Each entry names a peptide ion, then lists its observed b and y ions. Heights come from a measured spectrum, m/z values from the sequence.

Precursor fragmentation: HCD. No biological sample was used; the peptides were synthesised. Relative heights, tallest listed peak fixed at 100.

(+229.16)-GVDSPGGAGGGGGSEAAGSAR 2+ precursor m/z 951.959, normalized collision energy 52
175.119, 49 [y1]; 246.156, 10 [y2]; 287.192, 87 [b1];
333.188, 4 [y3]; 386.260, 32 [b2]; 390.210, 6 [y4];
461.247, 7 [y5]; 501.287, 100 [b3]; 532.284, 16 [y6];
588.319, 19 [b4]; 661.326, 2 [y7]; 685.372, 1 [b5];
742.393, 5 [b6]; 748.358, 1 [y8]; 799.415, 11 [b7];
862.401, 1 [y10]; 870.452, 3 [b8]; 919.423, 1 [y11];
927.473, 2 [b9]; 976.444, 1 [y12]; 984.495, 1 [b10];
1033.466, 1 [y13]; 1218.546, 1 [y16]; 1315.599, 1 [y17];
1402.631, 2 [y18]

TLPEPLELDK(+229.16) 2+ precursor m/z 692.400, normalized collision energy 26
215.139, 4 [b2]; 376.276, 3 [y1]; 441.234, 2 [b4];
472.287, 45 [y6²⁺]; 491.303, 5 [y2]; 536.808, 1 [y7²⁺];
585.334, 100 [y8²⁺]; 604.387, 6 [y3]; 641.876, 1 [y9²⁺];
733.429, 4 [y4]; 846.513, 1 [y5]; 943.566, 17 [y6];
1169.661, 4 [y8]

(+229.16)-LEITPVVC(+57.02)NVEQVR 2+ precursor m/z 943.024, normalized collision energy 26
175.119, 25 [y1]; 274.187, 4 [y2]; 343.254, 43 [b1];
402.246, 19 [y3]; 472.297, 68 [b2]; 531.289, 5 [y4];
585.381, 62 [b3]; 600.314, 2 [y10²⁺]; 630.357, 4 [y5];
650.838, 2 [y11²⁺]; 686.429, 95 [b4]; 744.400, 4 [y6];
882.550, 15 [b6]; 904.431, 15 [y7]; 981.618, 20 [b7];
1003.499, 12 [y8]; 1102.567, 3 [y9]; 1141.649, 5 [b8];
1199.620, 100 [y10]; 1300.668, 52 [y11]; 1354.760, 7 [b10];
1413.752, 32 [y12]; 1483.803, 11 [b11]; 1542.794, 32 [y13];
1611.861, 3 [b12]; 1710.930, 6 [b13]

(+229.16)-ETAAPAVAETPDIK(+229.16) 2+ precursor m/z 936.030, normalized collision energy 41
359.213, 43 [b1]; 376.276, 58 [y1]; 460.260, 57 [b2];
489.360, 83 [y2]; 531.298, 100 [b3]; 602.335, 83 [b4];
604.387, 4 [y3]; 699.387, 8 [b5]; 701.440, 56 [y4];
770.425, 28 [b6]; 802.487, 14 [y5]; 869.493, 15 [b7];
931.530, 5 [y6]; 940.530, 10 [b8]; 1002.567, 9 [y7];
1069.573, 7 [b9]; 1101.635, 2 [y8]; 1170.620, 4 [b10];
1172.672, 2 [y9]; 1269.725, 6 [y10]; 1340.762, 1 [y11]

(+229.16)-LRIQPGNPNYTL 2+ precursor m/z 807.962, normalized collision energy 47
132.102, 13 [y1]; 233.150, 25 [y2]; 343.254, 39 [b1];
447.790, 40 [b6²⁺]; 499.355, 46 [b2]; 504.811, 100 [b7²⁺];
553.338, 21 [b8²⁺]; 607.309, 2 [y5]; 610.359, 15 [b9²⁺];
612.439, 29 [b3]; 740.498, 21 [b4]; 837.551, 3 [b5];
894.572, 15 [b6]; 1008.615, 43 [b7]; 1105.668, 2 [b8];
1219.711, 6 [b9]

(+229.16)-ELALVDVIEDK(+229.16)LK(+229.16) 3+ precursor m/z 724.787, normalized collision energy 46
359.213, 100 [b1]; 376.276, 41 [y1]; 423.812, 25 [y3²⁺];
472.297, 51 [b2]; 481.326, 5 [y4²⁺]; 489.360, 17 [y2];
543.334, 70 [b3]; 545.847, 3 [y5²⁺]; 602.389, 2 [y6²⁺];
651.924, 5 [y7²⁺]; 656.418, 38 [b4]; 709.437, 2 [y8²⁺];
755.486, 10 [b5]; 758.971, 1 [y9²⁺]; 815.513, 2 [y10²⁺];
842.500, 1 [b11²⁺]; 846.618, 7 [y3]; 870.513, 37 [b6];
961.645, 3 [y4]; 969.582, 7 [b7]; 1082.666, 2 [b8];
1090.687, 4 [y5]; 1203.771, 2 [y6]

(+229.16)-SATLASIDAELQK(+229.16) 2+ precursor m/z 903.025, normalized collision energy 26
317.202, 21 [b1]; 376.276, 59 [y1]; 388.239, 29 [b2];
489.287, 42 [b3]; 504.334, 41 [y2]; 602.371, 61 [b4];
617.418, 47 [y3]; 673.408, 68 [b5]; 746.461, 18 [y4];
760.440, 36 [b6]; 817.498, 100 [y5]; 873.524, 30 [b7];
932.525, 55 [y6]; 988.551, 90 [b8]; 1045.609, 23 [y7];
1059.588, 15 [b9]; 1132.641, 54 [y8]; 1188.631, 32 [b10];
1203.678, 46 [y9]; 1301.715, 18 [b11]; 1316.762, 20 [y10];
1417.810, 19 [y11]; 1429.774, 19 [b12]; 1488.847, 12 [y12]

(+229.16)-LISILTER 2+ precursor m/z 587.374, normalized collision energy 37
175.119, 100 [y1]; 304.162, 7 [y2]; 343.254, 57 [b1];
405.209, 7 [y3]; 456.338, 31 [b2]; 518.293, 9 [y4];
543.370, 57 [b3]; 631.377, 8 [y5]; 656.454, 71 [b4];
718.409, 35 [y6]; 769.539, 46 [b5]; 831.493, 53 [y7];
870.586, 19 [b6]; 999.629, 16 [b7]

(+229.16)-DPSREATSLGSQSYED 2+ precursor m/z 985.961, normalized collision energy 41
134.045, 7 [y1]; 263.087, 4 [y2]; 345.197, 100 [b1];
426.151, 1 [y3]; 442.250, 6 [b2]; 529.282, 5 [b3];
537.275, 8 [b8²⁺]; 593.817, 4 [b9²⁺]; 622.328, 12 [b10²⁺];
665.844, 11 [b11²⁺]; 685.383, 4 [b4]; 729.873, 13 [b12²⁺];
773.389, 5 [b13²⁺]; 814.426, 10 [b5]; 986.510, 5 [b7];
1073.542, 2 [b8]; 1186.627, 1 [b9]; 1243.648, 3 [b10];
1330.680, 3 [b11]; 1626.724, 7 [y15]